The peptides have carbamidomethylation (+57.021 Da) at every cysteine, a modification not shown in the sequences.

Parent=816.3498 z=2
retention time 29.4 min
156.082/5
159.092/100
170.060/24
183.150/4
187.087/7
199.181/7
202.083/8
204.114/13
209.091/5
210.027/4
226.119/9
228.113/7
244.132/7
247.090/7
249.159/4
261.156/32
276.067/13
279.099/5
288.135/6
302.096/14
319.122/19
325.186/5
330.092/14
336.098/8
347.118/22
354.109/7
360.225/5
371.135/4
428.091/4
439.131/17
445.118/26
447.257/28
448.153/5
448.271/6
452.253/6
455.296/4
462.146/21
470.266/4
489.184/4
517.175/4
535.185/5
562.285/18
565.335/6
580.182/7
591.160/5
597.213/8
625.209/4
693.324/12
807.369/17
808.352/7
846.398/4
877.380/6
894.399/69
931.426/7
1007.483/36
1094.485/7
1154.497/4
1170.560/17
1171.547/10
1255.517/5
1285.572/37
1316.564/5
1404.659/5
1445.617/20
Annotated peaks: 159.092: imm. W | 202.083: int SN | 244.132: y2-NH3 | 261.156: y2 | 276.067: int CD | 279.099: int DY | 319.122: a2 | 347.118: b2 | 360.225: y3 | 439.131: int CDY | 447.257: y4 | 448.153: int SNMD | 462.146: b3 | 562.285: y5 | 597.213: a4 | 625.209: b4 | 693.324: y6 | 807.369: y7 | 877.380: y8-NH3 | 894.399: y8 | 1007.483: y9 | 1285.572: y11 | 1445.617: y12
Plausible peptides:
* WCDYLSNMDSVNK (confidence 99%)
Modifications: only the fixed ones | Chemical formula: C69H102N18O24S2 | Calculated monoisotopic mass: 1630.6756 Da | Precursor mass error: +5.8 ppm | Bond coverage: 11 of 12 | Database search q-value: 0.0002 | Neutral mass: 1630.685 Da | Residues the ladder does not order: N12-K13

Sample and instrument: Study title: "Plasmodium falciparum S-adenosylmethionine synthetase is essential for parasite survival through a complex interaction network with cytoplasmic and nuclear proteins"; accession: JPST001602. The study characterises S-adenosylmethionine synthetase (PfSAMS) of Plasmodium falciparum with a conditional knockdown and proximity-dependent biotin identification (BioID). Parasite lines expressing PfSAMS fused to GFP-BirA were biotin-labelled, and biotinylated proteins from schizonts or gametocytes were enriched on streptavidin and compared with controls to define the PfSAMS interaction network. The digestion used trypsin. Tandem mass spectra were obtained by HCD.